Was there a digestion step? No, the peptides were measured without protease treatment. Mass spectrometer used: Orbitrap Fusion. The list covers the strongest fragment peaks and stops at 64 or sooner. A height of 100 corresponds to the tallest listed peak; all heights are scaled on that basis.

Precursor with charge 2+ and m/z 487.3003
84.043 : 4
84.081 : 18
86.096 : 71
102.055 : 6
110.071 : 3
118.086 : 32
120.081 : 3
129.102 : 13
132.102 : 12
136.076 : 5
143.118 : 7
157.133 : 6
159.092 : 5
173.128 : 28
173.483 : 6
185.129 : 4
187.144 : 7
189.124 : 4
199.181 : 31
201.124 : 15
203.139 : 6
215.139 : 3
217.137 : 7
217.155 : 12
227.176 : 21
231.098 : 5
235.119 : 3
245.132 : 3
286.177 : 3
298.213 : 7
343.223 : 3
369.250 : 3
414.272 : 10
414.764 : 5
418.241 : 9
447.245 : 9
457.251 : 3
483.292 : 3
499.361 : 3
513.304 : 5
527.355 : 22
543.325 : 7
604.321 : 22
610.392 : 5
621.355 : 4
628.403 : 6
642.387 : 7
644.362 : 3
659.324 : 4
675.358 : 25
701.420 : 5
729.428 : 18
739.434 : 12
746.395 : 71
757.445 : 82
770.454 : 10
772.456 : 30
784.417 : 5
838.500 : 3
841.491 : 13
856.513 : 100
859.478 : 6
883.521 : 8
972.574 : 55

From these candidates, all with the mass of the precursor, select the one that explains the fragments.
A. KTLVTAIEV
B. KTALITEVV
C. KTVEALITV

Candidate B: KTALITEVV. Tally of matched b and y ions: 2 for A, 8 for B and 3 for C.

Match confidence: confident
Assigned peaks: 84.043: imm E-H2O; 84.081: imm K-NH3; 86.096: imm L/I; 102.055: imm E; 118.086: y1; 217.155: y2; 286.177: int. TAL; 298.213: int. ALI; 414.272: b4; 447.245: y4; 499.361: a5; 527.355: b5; 610.392: b6-H2O; 628.403: b6; 739.434: b7-H2O; 757.445: b7; 838.500: b8-H2O; 856.513: b8